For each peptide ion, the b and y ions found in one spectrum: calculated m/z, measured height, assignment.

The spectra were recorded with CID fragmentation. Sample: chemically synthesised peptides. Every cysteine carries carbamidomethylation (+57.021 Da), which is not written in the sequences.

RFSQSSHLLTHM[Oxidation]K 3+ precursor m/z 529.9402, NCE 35
1) (294.148 | 21) y2
2) (415.699 | 100) b7(2+)
3) (431.207 | 11) y3
4) (448.245 | 21) y7(2+)
5) (472.241 | 89) b8(2+)
6) (519.267 | 16) b4
7) (579.307 | 16) b10(2+)
8) (606.299 | 5) b5
9) (645.339 | 53) y5
10) (647.836 | 37) b11(2+)
11) (693.331 | 37) b6
12) (716.356 | 5) y12(2+)
13) (721.354 | 37) b12(2+)
14) (758.423 | 37) y6
15) (830.390 | 21) b7

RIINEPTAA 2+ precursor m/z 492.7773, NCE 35
1) (161.092 | 7) y2
2) (359.193 | 50) y4
3) (383.277 | 17) b3
4) (412.735 | 13) b7(2+)
5) (448.253 | 100) b8(2+)
6) (602.278 | 10) y6
7) (626.362 | 53) b5
8) (824.462 | 37) b7
9) (895.500 | 3) b8

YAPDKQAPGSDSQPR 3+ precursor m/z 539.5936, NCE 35
1) (235.108 | 10) b2
2) (387.693 | 1) b7(2+)
3) (422.201 | 19) y8(2+)
4) (487.262 | 3) y4
5) (585.797 | 1) y11(2+)
6) (673.305 | 1) b13(2+)
7) (691.837 | 100) y13(2+)
8) (727.355 | 1) y14(2+)
9) (746.343 | 1) y7
10) (774.378 | 6) b7
11) (843.396 | 3) y8